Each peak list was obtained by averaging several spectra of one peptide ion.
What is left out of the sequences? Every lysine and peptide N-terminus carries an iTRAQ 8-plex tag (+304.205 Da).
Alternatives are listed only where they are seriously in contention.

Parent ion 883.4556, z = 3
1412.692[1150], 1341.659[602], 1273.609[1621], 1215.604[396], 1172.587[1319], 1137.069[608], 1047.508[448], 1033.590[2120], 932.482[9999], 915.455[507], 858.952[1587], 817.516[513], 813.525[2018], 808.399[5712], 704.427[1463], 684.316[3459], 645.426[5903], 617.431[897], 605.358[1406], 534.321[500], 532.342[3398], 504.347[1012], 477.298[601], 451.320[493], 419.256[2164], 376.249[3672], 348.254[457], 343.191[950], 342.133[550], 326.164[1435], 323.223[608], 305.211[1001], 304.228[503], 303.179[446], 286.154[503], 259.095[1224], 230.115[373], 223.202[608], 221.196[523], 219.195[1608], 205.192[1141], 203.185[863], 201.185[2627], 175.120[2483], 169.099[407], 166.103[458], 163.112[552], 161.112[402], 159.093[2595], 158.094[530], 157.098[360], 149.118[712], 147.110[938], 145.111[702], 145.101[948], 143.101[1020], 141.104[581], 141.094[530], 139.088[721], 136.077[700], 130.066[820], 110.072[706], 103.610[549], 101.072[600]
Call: ATGAVITDWRPEDPAFWQQR
Confidence in the match: very high
Also possible: none found
Theoretical neutral mass: 2647.3450 Da | Share of listed intensity explained: 50% | Bonds covered: 12 of 19 | Species: Escherichia coli | Order not fixed by the main ion series: T7-D8, W9-R10, P11-E12, P14-Q18
Matched peaks: 101.072 [immonium Q], 141.104 [int. PA-CO], 158.094 [y1-NH3], 159.093 [immonium W], 169.099 [int. PA], 175.120 [y1], 230.115 [int. TGA], 286.154 [y2-NH3], 303.179 [y2], 305.211 [tag ion], 342.133 [int. PED], 343.191 [int. WR], 348.254 [a1], 376.249 [b1], 477.298 [b2], 534.321 [b3], 605.358 [b4], 704.427 [b5], 808.399 [y12²⁺], 817.516 [b6], 858.952 [b13²⁺], 915.455 [y7-NH3], 932.482 [y7], 1033.590 [b8], 1047.508 [y8], 1137.069 [y19²⁺], 1273.609 [y10], 1412.692 [y11-NH3]

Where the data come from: Origin (species): Escherichia coli. Fragmentation by HCD.